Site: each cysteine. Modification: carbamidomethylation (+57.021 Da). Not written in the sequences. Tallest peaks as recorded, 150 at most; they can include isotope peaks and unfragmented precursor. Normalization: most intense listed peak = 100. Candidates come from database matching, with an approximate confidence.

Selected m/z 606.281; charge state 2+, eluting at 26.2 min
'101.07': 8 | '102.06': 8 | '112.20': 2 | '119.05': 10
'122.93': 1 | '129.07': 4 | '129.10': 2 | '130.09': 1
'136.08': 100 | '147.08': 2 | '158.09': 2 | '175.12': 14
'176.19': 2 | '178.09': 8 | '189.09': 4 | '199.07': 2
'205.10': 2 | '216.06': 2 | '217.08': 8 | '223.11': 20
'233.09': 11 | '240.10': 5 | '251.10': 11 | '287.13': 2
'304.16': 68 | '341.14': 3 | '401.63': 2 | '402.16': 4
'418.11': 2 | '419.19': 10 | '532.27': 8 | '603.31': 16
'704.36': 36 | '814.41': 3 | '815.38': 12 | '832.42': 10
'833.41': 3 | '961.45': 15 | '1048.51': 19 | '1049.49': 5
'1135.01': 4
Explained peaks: imm Y (136.08), y2 (304.16), y6 (704.36), a2 (223.11), y9 (1048.51), y5 (603.31), y8 (961.45), y1 (175.12), y7-NH3 (815.38), b2 (251.10), b2-H2O (233.09), y7 (832.42), y3 (419.19), imm Q (101.07), y4 (532.27), imm E (102.06), SE internal (217.08), SE-CO internal (189.09), y3-NH3 (402.16), y7-H2O (814.41), y2-NH3 (287.13), SE-H2O internal (199.07), y1-NH3 (158.09)
Possible peptides:
#1 YSEQTALDER [0.99]
Mods: none | Intensity explained: 87%

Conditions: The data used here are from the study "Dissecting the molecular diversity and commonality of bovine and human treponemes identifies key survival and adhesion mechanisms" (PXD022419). Experimental condition: organism: Treponema pedis; material: cell pellet. The proteins were cleaved with trypsin. MS used: Q Exactive.